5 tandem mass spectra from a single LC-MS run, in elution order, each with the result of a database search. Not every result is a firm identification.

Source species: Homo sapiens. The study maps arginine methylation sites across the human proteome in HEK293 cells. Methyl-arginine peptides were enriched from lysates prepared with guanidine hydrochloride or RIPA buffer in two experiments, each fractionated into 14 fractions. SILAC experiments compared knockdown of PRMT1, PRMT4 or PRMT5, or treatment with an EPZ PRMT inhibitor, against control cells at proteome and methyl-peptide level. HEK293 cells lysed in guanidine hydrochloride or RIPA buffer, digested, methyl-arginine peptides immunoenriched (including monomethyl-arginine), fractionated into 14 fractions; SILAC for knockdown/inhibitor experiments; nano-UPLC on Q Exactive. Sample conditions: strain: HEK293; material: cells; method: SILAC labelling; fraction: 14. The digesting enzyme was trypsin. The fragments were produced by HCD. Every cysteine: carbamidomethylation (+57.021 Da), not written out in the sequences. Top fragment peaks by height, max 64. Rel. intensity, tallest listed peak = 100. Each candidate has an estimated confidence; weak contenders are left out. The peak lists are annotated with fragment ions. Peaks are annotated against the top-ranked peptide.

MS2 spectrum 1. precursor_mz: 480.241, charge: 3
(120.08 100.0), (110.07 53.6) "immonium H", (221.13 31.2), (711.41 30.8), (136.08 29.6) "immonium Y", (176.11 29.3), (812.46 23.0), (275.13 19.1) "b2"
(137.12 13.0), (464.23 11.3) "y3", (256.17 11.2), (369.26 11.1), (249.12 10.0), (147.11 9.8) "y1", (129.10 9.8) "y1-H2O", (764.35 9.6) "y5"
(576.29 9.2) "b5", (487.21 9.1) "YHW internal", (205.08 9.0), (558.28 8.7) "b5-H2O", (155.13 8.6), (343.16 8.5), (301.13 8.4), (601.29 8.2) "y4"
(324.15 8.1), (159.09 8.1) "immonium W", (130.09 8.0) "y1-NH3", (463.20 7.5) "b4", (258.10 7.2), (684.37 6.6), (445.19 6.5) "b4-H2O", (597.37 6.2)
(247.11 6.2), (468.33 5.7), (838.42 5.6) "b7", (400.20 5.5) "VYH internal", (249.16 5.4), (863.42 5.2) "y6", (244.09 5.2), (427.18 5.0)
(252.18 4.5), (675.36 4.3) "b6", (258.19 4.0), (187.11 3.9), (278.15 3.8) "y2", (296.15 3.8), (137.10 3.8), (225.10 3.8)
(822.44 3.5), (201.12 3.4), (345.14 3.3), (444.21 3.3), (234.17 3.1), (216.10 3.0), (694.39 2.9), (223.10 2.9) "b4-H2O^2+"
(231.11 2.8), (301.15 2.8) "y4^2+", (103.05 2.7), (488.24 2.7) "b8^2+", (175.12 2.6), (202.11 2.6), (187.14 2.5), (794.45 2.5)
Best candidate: HHSTIVYHWMK
Conf.: 99%
Alternative assignments: none found
Explained intensity: 37% | Protein's organism: Homo sapiens | Order taken from the database: S3-T4

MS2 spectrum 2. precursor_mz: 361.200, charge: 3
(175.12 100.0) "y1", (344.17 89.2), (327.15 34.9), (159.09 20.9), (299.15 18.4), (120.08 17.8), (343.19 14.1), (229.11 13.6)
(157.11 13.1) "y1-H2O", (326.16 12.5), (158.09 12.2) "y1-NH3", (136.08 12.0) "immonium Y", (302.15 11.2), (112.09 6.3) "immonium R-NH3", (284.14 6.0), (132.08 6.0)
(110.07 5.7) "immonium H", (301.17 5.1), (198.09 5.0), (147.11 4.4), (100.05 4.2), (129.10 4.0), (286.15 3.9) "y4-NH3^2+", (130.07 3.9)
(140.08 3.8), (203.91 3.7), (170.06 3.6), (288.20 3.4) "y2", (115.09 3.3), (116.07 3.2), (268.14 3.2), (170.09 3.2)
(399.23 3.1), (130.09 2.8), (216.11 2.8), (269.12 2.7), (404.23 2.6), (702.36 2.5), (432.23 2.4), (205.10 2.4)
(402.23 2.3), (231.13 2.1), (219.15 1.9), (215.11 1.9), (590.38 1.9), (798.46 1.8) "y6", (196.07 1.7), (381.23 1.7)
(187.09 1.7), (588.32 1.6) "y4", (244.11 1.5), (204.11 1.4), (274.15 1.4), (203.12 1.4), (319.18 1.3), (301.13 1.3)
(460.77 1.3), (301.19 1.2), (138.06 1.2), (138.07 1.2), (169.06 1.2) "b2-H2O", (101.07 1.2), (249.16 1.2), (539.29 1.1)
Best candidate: GQ[+0.9840]PPLYHLR
Conf.: 25%
Alternative assignments: GQPPLYHLR isolated at M+1 - 20%
Further peaks fit a co-eluting peptide: ERIVGWYHTGPK, 4+, precursor 361.44. Ions: 147.11 = y1, 301.19 = y3, 399.23 = b3, 402.23 = y4, 539.29 = y5, 702.36 = y6

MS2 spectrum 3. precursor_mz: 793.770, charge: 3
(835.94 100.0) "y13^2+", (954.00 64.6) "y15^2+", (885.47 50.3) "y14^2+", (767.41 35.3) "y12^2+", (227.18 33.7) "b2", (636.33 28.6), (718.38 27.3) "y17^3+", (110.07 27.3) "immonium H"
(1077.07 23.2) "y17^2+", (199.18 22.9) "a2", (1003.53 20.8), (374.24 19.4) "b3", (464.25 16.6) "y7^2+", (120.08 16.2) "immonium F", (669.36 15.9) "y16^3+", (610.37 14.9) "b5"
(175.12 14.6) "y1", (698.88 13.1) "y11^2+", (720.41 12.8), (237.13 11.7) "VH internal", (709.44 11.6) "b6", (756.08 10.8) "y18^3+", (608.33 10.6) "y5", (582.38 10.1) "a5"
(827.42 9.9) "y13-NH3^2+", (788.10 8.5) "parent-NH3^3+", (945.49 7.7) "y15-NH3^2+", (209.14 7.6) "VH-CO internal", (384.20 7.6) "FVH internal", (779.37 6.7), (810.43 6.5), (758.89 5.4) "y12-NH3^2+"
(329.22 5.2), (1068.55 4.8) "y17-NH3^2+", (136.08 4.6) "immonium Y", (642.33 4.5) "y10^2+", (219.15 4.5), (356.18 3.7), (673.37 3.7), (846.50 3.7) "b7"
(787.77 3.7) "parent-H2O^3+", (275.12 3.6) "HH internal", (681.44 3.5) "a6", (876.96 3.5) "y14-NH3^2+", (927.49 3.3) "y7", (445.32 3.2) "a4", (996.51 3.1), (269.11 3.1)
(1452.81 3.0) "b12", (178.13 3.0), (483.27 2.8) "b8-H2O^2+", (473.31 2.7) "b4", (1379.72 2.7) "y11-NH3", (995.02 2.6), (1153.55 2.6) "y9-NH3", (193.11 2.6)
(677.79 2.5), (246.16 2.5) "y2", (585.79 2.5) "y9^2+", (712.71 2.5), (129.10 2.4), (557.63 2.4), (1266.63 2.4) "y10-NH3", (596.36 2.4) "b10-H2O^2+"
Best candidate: LLFVHVHHLINEYRPHQAR
Conf.: 99%
Alternative assignments: none found
Explained intensity: 85% | Protein's organism: Homo sapiens | Order taken from the database: N11-E12, Y13-R14, P15-Q17

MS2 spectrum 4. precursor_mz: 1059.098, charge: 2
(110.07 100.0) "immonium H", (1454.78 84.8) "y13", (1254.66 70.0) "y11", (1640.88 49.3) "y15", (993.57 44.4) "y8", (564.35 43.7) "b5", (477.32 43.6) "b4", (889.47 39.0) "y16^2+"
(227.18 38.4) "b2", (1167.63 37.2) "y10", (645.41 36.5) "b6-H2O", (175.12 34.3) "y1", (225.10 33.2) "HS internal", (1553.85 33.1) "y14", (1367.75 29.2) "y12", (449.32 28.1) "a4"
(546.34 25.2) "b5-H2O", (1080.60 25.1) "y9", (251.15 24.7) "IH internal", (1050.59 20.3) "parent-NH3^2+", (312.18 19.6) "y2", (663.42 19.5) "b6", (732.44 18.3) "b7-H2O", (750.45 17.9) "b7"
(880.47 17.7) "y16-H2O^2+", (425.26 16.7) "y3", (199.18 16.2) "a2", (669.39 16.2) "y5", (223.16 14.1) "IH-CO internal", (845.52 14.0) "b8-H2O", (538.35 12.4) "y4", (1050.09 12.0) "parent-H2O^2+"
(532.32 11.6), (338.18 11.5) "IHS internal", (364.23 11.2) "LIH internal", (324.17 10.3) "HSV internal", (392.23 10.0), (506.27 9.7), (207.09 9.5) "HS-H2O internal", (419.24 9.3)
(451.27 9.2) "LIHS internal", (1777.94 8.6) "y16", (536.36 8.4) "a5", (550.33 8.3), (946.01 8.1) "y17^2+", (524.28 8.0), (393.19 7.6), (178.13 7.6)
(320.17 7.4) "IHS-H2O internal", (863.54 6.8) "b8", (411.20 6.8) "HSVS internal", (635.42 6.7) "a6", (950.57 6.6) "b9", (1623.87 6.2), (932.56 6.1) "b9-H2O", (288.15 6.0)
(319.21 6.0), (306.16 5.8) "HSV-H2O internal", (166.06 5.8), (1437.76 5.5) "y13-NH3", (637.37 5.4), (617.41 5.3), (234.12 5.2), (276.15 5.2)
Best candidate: ILIHSVSLSSSPNIMLLHR
Conf.: 99%
Alternative assignments: none found
Explained intensity: 91% | Protein's organism: Homo sapiens | Order taken from the database: P12-I14

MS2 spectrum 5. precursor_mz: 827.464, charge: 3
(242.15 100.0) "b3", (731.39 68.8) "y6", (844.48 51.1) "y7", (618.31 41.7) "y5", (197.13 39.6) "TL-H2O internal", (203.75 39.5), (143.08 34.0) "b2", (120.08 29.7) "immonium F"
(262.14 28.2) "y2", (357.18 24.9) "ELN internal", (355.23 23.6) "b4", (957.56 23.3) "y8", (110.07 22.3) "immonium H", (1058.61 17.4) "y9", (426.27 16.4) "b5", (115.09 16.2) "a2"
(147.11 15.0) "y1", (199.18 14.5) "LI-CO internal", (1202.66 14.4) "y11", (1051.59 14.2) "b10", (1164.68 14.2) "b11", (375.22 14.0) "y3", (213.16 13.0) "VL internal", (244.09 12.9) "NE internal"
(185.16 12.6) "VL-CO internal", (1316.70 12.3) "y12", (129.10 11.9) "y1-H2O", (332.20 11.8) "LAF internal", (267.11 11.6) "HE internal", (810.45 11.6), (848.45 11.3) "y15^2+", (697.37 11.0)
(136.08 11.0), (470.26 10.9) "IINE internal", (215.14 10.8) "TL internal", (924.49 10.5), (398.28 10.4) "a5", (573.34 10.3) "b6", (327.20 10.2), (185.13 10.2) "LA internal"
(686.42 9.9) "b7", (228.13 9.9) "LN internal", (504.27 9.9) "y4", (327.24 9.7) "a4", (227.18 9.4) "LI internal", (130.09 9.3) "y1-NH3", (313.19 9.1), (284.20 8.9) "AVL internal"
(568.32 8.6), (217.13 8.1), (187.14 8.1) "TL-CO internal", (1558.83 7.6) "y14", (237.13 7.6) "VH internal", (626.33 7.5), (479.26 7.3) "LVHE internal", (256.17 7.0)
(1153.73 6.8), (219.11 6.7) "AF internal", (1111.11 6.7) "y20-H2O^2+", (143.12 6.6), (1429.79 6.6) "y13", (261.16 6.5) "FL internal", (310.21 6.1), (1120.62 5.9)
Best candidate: AAVLAFLVHELNGSTLIINEIDK
Conf.: 99%
Alternative assignments: none found
Explained intensity: 85% | Protein's organism: Homo sapiens | Order taken from the database: G13-S14